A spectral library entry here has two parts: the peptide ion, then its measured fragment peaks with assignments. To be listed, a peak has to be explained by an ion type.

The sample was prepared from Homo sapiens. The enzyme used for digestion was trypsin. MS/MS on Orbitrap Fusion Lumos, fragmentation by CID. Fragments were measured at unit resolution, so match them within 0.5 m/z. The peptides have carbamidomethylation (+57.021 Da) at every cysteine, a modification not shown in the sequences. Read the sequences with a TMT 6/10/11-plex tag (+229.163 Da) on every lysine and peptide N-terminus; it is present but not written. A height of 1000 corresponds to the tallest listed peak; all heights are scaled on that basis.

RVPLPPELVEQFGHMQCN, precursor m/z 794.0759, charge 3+
403.22 81 "y3-18"
510.01 338 "b7(2+)"
552.36 107 "y4"
566.54 281 "b8(2+)"
610.44 404 "b14(3+)"
616.04 373 "b9(2+)"
680.55 478 "b10(2+)"
689.37 112 "y5"
695.60 192 "b4"
696.83 1000 "b16(3+)"
744.56 696 "b11(2+)"
746.39 166 "y6 or y12(2+)"
750.23 853 "b17(3+)"
818.03 306 "b12(2+)"
843.63 114 "y14(2+)"
846.60 466 "b13(2+)"
893.42 219 "y7"
915.16 906 "b14(2+)"
980.66 601 "b15(2+)"
1044.72 577 "b16(2+)"
1113.63 92 "b8-18"
1150.53 144 "y9"
Certainty: very high, 99%

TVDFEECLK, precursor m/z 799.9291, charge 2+
303.30 33 "a1"
331.26 107 "b1"
376.34 124 "y1"
402.38 26 "a2"
430.31 101 "b2"
489.41 72 "y2"
527.45 17 "b3-18"
545.36 889 "b3"
546.32 20 "b3 isotope"
649.50 237 "y3"
664.46 25 "a4"
692.47 105 "b4"
760.48 38 "y4-18"
778.58 260 "y4"
779.43 18 "y4 isotope"
791.07 249 "precursor-18(2+)"
821.57 164 "b5"
907.62 159 "y5"
950.57 181 "b6"
1054.66 1000 "y6"
1055.72 61 "y6 isotope"
1110.66 112 "b7"
1151.60 21 "y7-18"
1169.69 234 "y7"
1223.68 125 "b8"
1268.71 204 "y8"
Certainty: very high, 99%